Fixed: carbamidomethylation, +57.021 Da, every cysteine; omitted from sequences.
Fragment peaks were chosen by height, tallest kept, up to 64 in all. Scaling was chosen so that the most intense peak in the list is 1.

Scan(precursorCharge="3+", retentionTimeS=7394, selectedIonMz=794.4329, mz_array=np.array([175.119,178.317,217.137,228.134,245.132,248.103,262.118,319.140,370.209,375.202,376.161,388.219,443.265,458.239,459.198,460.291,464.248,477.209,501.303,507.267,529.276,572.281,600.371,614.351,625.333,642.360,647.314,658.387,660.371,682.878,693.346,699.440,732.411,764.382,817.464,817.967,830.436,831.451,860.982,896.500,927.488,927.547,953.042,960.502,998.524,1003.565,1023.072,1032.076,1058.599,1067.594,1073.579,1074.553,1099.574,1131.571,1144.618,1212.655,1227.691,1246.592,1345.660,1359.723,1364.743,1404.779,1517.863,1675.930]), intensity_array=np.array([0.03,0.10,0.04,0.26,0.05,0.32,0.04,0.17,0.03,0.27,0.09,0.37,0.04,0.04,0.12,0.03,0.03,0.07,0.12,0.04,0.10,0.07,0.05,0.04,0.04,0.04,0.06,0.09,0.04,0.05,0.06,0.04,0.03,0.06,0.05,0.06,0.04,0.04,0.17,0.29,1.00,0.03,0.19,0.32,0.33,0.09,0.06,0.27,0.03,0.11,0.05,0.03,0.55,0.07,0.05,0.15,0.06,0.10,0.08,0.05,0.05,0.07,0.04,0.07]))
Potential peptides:
  [Carbamyl]-GFAGTLASGIVHKGDEVVVLPSGK	0.85
Modified residues: carbamylation on the N-terminus | Precursor error: +0.8 ppm | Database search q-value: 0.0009 | Residues the ladder does not order: G1-F2, G9-I10, K13-D15, E16-V17, P21-K24
Peak assignments: y4 = 388.22; b2 = 248.10; y18^2 = 896.50; y21^2 = 1032.08; y19^2 = 953.04; b3 = 319.14; y17^2 = 860.98; y5 = 501.30; b5-18 = 459.20; y22^2 = 1067.59; b4 = 376.16; y20^2 = 1003.57; b5 = 477.21; b6-18 = 572.28; y16^2 iso1 = 817.97; y21-18^2 = 1023.07; y12 = 1227.69; y16^2 = 817.46; y6 = 600.37; y13^2 = 682.88; y13 = 1364.74; y7 = 699.44; y12^2 = 614.35; y22-18^2 = 1058.60; y14^2 = 732.41; y9 = 927.55; y4-18 = 370.21

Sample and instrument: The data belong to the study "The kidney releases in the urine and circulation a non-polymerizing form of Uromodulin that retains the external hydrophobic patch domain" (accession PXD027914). Conditions of this sample: organism: Homo sapiens; method: Orbitrap Fusion Lumos, trypsin digest, EThcD. The proteins were cleaved with trypsin. Acquired with HCD fragmentation.